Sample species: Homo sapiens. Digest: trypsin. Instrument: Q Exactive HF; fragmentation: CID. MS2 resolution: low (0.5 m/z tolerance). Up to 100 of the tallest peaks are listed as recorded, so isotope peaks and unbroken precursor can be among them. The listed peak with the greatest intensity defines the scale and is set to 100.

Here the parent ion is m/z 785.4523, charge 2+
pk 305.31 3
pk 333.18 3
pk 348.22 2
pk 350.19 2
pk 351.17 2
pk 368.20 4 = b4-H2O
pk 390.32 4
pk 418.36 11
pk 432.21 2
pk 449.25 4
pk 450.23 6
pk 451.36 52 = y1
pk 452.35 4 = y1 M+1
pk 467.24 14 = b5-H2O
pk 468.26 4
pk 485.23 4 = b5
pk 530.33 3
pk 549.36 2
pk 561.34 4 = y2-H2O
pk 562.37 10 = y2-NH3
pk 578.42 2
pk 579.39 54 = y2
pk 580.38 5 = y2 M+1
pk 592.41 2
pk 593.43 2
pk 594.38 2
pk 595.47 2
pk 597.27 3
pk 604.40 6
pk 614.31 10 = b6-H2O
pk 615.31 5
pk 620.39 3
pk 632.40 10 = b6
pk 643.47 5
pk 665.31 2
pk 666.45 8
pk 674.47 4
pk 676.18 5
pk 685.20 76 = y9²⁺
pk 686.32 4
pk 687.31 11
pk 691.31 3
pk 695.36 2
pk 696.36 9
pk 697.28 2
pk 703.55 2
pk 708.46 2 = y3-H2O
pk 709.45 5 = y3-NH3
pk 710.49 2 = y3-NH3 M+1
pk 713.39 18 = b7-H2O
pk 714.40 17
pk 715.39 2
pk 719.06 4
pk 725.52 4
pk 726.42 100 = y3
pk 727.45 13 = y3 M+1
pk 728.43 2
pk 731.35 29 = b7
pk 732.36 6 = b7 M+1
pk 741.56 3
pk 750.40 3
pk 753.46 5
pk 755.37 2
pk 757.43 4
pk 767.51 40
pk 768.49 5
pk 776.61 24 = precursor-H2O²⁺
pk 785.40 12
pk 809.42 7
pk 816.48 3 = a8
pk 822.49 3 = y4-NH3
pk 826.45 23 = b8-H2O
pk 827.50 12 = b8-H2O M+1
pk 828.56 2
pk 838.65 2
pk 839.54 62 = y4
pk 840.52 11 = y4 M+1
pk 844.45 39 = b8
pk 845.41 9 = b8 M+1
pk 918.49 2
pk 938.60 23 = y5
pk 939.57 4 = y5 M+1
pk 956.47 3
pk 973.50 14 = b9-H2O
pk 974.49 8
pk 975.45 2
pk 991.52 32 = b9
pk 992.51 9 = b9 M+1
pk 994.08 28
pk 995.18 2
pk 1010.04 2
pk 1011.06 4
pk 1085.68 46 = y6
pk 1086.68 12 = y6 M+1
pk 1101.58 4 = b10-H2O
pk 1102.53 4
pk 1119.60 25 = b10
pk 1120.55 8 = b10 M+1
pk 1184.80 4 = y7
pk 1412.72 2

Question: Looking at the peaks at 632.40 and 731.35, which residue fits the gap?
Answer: Subtraction gives 98.95, which matches the residue mass of valine (V) (99.07).

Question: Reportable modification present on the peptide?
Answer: Reportable modification: yes; a TMTpro tag on K11.

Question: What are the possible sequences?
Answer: SNPSVFVIFQK(tmtpro)
Reliability: 99%

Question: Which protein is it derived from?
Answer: Zinc finger CCCH-type antiviral protein 1 (ZC3HAV1, Q7Z2W4), residues 872 to 882.

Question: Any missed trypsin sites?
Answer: The peptide contains none.